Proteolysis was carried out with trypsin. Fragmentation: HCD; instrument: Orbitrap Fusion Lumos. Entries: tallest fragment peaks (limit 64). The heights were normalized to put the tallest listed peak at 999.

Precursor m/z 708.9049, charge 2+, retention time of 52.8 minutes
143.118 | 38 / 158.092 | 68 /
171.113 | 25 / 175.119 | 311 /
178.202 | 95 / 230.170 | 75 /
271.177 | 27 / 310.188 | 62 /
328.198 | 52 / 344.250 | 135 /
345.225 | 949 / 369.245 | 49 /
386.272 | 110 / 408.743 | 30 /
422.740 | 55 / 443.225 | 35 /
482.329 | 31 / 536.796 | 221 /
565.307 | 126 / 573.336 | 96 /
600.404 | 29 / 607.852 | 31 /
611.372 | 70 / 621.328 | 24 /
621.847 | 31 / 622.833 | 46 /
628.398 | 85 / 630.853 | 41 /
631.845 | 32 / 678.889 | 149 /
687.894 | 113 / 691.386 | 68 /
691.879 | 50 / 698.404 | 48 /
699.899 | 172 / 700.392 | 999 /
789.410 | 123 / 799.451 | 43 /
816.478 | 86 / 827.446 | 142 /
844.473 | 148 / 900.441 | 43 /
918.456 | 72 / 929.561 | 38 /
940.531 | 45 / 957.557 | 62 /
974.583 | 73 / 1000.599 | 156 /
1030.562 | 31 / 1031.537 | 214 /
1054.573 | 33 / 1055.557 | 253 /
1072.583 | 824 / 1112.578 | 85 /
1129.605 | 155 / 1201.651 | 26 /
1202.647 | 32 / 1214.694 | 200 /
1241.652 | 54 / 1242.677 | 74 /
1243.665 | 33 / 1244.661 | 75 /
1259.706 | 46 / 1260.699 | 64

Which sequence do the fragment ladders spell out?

A precursor at m/z 708.9049 with charge 2+ means a neutral mass of 1415.795 Da.

The y-ion series, read from the C-terminus, with a start of 19.018 (water plus a proton):
y1 175.119: +156.101 = R
y3 345.225: +170.106 = a gap that could be A + V, or G + L/I
y5 573.336: +228.111 = a gap that could be D + L/I, or E + V, or M + P
y7 789.410: +216.074 = a gap that could be D + T, or E + S
y8 918.456: +129.046 = E
y9 1031.537: +113.081 = L/I
Remainder from the last y ion to MH+: 385.27 = R with the terminal +229.16

b ions, from the N-terminus, starting at a proton (1.007):
b1 386.272: +385.265 = R with the terminal +229.16
b3 628.398: +242.126 = a gap that could be E + L/I
b5 844.473: +216.075 = a gap that could be D + T, or E + S
b6 957.557: +113.084 = L/I
b7 1072.583: +115.026 = D
b8 1129.605: +57.022 = G
Beyond the last b ion, up to the whole peptide (MH+, less water): 269.19 = a gap that could be L/I + R

The complement of y 175.119 lies 113.09 from b 1129.605: L/I

These singly charged ions give only part of the sequence: [TMT6plex]-RLE<gap 216.075>LDGLR. Mass does not tell L from I, so L stands for either.

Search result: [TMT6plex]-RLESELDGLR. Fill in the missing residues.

SE weighs 216.075, for the gap of 216.075.
Total: 1415.794 Da calculated, 1415.795 Da from the precursor.

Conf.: 0.99
Annotated peaks: y1 175.119 | y3 345.225 | y5 573.336 | y7 789.410 | y8 918.456 | y9 1031.537 | b1 386.272 | b3 628.398 | b5 844.473 | b5(2+) 422.740 | b6 957.557 | b7 1072.583 | b7(2+) 536.796 | b8 1129.605 | b8(2+) 565.307 | b9(2+) 621.847 | y1-17 158.092 | y2-17 271.177 | y3-17 328.198 | y4-17 443.225 | y8-18 900.441 | b2-17 482.329 | b3-17 611.372 | b4-17 698.404 | b5-17 827.446 | b6-17 940.531 | b7-18 1054.573 | b7-17 1055.557 | b8-17 1112.578 | a3 600.404 | a5 816.478 | a6 929.561 | parent-18(2+) 699.899 | parent-17(2+) 700.392 | internal-GL-28 143.118 | internal-GL 171.113 | tag ion 230.170